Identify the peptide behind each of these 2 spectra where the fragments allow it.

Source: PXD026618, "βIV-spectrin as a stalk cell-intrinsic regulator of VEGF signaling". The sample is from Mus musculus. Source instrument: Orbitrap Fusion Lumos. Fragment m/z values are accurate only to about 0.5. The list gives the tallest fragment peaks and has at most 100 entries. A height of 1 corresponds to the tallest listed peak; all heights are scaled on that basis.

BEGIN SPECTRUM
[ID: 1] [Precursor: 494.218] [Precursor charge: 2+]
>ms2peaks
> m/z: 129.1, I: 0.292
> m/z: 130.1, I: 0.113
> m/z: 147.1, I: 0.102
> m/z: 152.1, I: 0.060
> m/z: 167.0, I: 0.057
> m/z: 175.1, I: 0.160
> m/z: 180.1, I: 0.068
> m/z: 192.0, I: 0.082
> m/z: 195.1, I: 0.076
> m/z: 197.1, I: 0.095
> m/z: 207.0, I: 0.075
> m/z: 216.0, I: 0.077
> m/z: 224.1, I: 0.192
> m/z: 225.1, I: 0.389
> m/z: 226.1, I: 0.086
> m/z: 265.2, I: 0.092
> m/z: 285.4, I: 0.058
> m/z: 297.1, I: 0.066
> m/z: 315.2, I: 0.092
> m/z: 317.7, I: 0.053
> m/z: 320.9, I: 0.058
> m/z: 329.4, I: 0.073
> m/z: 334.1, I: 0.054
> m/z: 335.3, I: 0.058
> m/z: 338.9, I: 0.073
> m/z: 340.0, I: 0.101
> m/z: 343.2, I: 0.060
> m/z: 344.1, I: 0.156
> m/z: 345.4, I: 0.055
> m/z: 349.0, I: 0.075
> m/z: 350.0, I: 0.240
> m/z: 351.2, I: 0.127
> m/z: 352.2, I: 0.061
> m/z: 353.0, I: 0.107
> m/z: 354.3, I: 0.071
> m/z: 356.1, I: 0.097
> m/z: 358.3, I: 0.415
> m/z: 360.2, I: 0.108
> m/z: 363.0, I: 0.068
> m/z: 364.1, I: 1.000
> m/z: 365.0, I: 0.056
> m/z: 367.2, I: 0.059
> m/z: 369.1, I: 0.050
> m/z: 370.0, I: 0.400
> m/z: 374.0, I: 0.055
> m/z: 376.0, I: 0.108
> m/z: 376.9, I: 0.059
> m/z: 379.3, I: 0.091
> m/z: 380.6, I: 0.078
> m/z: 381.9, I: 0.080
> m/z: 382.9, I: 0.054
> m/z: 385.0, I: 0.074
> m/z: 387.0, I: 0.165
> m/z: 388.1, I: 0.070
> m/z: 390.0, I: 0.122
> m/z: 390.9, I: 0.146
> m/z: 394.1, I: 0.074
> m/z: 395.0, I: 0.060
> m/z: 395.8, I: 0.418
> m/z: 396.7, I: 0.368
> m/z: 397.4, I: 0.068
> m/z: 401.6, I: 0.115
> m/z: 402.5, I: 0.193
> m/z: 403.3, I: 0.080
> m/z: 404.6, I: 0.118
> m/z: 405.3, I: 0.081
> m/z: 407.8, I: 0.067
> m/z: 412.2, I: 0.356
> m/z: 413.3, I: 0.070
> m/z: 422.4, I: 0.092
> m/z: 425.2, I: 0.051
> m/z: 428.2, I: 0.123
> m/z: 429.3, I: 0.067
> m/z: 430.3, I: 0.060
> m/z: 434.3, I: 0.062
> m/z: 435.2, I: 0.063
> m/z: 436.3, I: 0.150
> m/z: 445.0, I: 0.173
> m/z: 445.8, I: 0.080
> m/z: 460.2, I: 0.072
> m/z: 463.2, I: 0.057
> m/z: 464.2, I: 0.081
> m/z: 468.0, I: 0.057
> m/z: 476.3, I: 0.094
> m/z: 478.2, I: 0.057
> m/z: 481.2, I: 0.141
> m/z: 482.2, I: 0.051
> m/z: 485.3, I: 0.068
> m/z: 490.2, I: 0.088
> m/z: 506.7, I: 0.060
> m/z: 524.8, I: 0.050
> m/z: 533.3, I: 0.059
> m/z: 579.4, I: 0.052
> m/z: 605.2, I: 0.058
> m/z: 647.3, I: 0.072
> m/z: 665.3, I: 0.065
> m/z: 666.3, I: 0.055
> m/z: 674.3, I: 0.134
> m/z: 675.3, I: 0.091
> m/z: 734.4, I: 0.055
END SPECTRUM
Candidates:
#1 HSPSS[Phospho]PPAK: likely, 80%
#2 HSPS[Phospho]SPPAK: long shot, 15%
Localization is not certain.
Organism: Mus musculus
Explained peaks (top candidate): y1-18 129.1 | y1 147.1 | a2 197.1 | b2 225.1 | y3 315.2 | y4 412.2 | y4 iso1 413.3 | b5-98 478.2 | y5-98 481.2 | y5-98 iso1 482.2 | y7-98 665.3

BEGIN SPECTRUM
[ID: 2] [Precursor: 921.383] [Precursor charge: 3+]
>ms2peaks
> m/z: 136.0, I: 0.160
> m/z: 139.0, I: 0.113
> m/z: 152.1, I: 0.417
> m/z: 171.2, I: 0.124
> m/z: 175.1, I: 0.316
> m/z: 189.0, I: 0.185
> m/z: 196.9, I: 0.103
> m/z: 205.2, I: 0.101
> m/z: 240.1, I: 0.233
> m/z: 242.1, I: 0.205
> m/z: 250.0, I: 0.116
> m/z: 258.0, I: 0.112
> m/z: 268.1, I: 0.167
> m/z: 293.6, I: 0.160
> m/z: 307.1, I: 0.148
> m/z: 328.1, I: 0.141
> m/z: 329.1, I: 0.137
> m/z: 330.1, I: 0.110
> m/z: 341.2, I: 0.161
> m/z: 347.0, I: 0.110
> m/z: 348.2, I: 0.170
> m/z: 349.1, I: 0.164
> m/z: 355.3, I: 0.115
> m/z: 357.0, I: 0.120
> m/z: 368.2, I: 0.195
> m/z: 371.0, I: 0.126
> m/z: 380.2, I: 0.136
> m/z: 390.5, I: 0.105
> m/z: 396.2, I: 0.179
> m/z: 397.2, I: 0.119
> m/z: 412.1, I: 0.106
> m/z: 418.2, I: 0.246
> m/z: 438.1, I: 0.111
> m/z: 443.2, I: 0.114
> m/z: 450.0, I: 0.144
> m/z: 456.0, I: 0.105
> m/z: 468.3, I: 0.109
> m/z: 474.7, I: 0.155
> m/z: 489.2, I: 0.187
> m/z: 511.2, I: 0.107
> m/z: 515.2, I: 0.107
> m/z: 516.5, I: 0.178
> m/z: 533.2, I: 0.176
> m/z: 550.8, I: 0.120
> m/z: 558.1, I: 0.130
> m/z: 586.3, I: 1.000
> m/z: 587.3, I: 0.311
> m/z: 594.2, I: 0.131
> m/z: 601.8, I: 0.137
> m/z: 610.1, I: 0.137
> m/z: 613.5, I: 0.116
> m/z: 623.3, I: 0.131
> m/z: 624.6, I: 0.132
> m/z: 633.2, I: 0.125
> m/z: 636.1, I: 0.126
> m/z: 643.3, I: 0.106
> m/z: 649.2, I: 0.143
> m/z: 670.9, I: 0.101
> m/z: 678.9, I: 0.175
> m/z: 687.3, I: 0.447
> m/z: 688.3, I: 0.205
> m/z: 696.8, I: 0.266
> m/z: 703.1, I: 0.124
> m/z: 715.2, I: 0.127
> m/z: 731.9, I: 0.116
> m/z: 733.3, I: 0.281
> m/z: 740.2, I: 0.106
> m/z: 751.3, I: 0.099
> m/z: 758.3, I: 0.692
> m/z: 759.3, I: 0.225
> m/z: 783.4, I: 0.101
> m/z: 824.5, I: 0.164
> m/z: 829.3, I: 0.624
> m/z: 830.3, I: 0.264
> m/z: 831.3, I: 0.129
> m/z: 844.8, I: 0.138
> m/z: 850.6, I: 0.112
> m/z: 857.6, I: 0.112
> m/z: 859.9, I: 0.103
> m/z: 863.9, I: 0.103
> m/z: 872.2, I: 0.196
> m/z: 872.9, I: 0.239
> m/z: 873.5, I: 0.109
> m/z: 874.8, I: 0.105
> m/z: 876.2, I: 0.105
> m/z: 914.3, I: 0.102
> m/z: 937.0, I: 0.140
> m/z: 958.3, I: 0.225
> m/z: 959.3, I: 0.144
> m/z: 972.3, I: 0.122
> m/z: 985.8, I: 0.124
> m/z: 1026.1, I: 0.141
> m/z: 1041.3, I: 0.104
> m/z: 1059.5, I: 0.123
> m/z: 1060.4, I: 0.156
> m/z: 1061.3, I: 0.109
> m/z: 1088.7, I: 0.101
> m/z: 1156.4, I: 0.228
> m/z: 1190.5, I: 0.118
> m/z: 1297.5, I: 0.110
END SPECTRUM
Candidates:
#1 TSSVVEEHFQGS[Phospho]AS[Phospho]PTEAATPAAGDR: toss-up, 50%
#2 TSS[Phospho]VVEEHFQGSAS[Phospho]PTEAATPAAGDR: long shot, 35%
#3 TS[Phospho]SVVEEHFQGSAS[Phospho]PTEAATPAAGDR: long shot, 5%
Localization is not certain.
Organism: Mus musculus
Explained peaks (top candidate): y1 175.1 | b2 189.0 | y4 418.2 | y5 489.2 | y6 586.3 | y6 iso1 587.3 | y7 687.3 | y7 iso1 688.3 | y8 758.3 | y8 iso1 759.3 | y9 829.3 | y9 iso1 830.3 | y10 or b17-18^2+ 958.3 | y11 1059.5 | y12 1156.4